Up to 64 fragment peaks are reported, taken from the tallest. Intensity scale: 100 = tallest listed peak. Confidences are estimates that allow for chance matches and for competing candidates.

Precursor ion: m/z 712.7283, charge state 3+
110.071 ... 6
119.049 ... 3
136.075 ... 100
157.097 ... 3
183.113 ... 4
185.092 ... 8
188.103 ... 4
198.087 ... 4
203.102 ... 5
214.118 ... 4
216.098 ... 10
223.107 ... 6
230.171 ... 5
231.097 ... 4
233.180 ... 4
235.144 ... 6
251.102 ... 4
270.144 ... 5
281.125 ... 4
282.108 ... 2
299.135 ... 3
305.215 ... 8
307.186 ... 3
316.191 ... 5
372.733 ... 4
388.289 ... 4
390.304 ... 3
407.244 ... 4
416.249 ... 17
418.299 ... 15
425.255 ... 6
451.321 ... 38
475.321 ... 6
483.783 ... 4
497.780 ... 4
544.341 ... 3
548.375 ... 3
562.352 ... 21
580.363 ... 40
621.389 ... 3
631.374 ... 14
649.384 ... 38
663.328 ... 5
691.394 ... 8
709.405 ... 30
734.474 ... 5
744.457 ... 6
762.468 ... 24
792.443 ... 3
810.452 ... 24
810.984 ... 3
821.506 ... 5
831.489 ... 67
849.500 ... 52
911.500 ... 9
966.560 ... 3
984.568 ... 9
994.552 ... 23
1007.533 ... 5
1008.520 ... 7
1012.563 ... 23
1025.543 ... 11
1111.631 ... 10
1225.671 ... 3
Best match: [TMTpro]-IGSSLSYVNTTEEK[TMTpro] - confident
Mods: a TMTpro tag on the N-terminus and a TMTpro tag on K14 | Elemental formula: C81[13C]14H156N18[15N]4O32 | Calculated monoisotopic mass: 2135.1607 Da | Precursor mass error: +1.1 ppm | Bonds covered: 13 of 13 | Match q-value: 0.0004 | Source protein: Ubiquitin carboxyl-terminal hydrolase 32 (USP32, Q8NFA0) | Residues: 447-460 | Residues the ladder does not order: none
Annotation: 136.075 imm Y, 831.489 b6-H2O, 849.500 b6, 580.363 y2, 451.321 y1, 649.384 b4, 709.405 y3, 810.452 y4, 762.468 b5, 1012.563 b7, 994.552 b7-H2O, 562.352 b3, 418.299 b1, 631.374 b4-H2O, 1025.543 y6, 1111.631 b8, 216.098 int NT, 911.500 y5, 984.568 a7, 305.215 whole tag, 185.092 int TT-H2O, 691.394 y3-H2O, 1008.520 y6-NH3, 744.457 b5-H2O, 475.321 b2, 223.107 int SY-CO, 734.474 a5, 203.102 int TT, 821.506 a6, 1007.533 y6-H2O, 198.087 int NT-H2O, 231.097 int TE, 251.102 int SY, 214.118 int VN, 188.103 int NT-CO, 621.389 a4, 1225.671 b9, 390.304 a1, 544.341 b3-H2O, 792.443 y4-H2O

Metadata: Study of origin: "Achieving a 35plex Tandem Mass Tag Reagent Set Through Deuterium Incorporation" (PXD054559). The biological source of the sample is Homo sapiens. Sample conditions: material: cells. Digestion was done with trypsin. Fragmentation by HCD.